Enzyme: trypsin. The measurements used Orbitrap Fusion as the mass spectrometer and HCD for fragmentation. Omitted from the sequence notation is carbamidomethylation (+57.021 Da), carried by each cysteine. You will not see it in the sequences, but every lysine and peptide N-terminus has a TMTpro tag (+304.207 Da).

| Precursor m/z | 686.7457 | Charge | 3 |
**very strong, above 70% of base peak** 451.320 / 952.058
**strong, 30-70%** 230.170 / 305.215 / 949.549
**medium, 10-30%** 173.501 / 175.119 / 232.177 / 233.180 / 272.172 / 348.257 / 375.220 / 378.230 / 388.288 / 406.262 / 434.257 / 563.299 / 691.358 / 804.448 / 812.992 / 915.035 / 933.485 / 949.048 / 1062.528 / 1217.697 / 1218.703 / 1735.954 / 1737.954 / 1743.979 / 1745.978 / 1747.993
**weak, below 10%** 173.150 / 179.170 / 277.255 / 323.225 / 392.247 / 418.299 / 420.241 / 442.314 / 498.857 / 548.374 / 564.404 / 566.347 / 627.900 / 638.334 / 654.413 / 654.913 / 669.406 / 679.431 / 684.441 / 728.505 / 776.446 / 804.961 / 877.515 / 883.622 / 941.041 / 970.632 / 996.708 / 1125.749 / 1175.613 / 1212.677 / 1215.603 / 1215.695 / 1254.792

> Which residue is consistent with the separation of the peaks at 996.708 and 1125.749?
A residue mass of 129.043, that of glutamate (E), matches the observed gap of 129.041.

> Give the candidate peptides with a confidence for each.
EEQIEELKK 99%

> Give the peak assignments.
y1 at 451.320; y2 at 883.622; y2 2+ at 442.314; y3 at 996.708; y3 2+ at 498.857; y4 at 1125.749; y5 at 1254.792; y5 2+ at 627.900; y6 2+ at 684.441; y8 2+ at 812.992; b1 at 434.257; b2 at 563.299; b3 at 691.358; b4 at 804.448; b5 at 933.485; b6 at 1062.528; b7 at 1175.613; a1 at 406.262; a4 at 776.446; tag ion at 305.215